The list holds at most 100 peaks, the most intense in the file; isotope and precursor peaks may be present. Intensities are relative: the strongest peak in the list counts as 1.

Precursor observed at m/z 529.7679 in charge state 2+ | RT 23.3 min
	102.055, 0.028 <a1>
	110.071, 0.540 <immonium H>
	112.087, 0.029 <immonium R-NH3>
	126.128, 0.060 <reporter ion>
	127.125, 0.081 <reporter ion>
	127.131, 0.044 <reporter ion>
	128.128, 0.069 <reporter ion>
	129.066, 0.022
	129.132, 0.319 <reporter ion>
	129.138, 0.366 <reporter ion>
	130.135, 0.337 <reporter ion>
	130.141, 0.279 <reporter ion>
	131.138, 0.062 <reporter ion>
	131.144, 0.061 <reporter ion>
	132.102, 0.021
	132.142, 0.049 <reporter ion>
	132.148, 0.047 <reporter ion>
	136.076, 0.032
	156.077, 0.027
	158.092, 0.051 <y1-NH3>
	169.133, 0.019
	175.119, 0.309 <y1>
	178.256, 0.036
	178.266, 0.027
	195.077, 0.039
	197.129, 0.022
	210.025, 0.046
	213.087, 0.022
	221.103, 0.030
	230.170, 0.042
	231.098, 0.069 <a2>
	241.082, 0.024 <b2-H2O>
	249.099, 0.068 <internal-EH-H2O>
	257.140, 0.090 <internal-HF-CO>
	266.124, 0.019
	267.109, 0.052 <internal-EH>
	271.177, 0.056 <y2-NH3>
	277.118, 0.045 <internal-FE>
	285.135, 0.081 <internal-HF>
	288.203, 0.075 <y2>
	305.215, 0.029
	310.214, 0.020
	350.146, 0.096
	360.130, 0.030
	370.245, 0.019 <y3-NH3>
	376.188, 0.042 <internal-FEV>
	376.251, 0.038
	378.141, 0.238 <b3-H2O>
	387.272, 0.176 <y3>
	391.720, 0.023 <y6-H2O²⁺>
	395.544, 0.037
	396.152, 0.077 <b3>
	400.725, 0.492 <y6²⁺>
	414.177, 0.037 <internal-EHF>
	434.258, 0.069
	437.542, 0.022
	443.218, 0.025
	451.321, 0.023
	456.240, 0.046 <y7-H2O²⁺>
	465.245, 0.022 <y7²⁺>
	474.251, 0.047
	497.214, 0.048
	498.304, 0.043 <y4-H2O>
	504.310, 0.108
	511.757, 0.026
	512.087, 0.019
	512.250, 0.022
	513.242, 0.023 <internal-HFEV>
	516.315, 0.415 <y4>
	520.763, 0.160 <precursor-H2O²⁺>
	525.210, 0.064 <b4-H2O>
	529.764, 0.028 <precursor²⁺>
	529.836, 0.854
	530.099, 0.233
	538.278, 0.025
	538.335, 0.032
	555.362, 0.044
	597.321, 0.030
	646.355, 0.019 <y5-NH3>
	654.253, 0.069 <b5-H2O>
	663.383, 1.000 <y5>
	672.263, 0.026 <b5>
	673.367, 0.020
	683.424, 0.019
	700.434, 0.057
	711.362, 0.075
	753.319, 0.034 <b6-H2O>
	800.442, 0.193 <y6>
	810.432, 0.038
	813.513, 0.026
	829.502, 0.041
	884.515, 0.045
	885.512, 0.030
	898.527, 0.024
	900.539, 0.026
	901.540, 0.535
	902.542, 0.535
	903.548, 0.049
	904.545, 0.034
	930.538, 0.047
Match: EEHFEVLR
How sure: 0.99
Modified residues: none
Bonds covered: 7 of 7
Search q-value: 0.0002
Protein: Titin (Ttn, A2ASS6)
Residues: 916-923
Species: Mus musculus
Observed mass: 1057.521 Da

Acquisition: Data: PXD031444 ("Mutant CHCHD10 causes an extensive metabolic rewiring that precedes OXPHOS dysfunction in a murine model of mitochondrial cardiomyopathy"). The sample was prepared from Mus musculus. Conditions of this sample: material: heart. Proteins were digested with trypsin. Recorded with HCD fragmentation (instrument: Orbitrap Fusion Lumos).